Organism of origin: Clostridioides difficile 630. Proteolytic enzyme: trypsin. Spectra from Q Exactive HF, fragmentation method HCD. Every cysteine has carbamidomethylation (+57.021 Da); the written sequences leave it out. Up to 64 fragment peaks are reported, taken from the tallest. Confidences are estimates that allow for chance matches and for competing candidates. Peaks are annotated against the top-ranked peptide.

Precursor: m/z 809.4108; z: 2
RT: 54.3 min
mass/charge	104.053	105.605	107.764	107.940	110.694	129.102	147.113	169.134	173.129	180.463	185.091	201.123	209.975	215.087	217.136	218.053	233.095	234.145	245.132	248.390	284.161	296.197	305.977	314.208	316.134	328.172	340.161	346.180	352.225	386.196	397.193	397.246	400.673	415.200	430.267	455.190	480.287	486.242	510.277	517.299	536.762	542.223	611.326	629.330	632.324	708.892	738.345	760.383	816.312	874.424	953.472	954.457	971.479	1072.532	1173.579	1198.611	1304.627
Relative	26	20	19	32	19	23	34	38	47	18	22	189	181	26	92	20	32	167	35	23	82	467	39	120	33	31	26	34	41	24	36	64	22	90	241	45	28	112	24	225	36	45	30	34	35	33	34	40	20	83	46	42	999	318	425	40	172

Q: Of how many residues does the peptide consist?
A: 15 residues in total.

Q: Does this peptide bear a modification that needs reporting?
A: The answer is no.

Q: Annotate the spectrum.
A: 147.113 is y1; 234.145 is y2; 430.267 is y4; 517.299 is y5; 632.324 is y6; 760.383 is y7; 874.424 is y8; 971.479 is y9; 486.242 is y9 2+; 1072.532 is y10; 536.762 is y10 2+; 1173.579 is y11; 1304.627 is y12; 201.123 is b2; 314.208 is b3; 129.102 is y1-H2O; 953.472 is y9-H2O; 954.457 is y9-NH3; 296.197 is b3-H2O; 629.330 is b6-H2O; 173.129 is a2; 185.091 is int. SP; 215.087 is int. MT-H2O; 217.136 is int. IM-CO; 233.095 is int. MT; 245.132 is int. IM; 284.161 is int. SPV; 328.172 is int. IMT-H2O; 340.161 is int. PNQ; 346.180 is int. IMT; 455.190 is int. PNQD; 542.223 is int. PNQDS; 104.053 is imm M

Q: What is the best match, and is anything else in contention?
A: LSIMTTPNQDSPVSK
P(correct): 99%

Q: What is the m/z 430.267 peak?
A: The ion y4 gives the peak at m/z 430.267; it corresponds to the last 4 residues (PVSK), charge 1+.

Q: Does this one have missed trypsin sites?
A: There are none.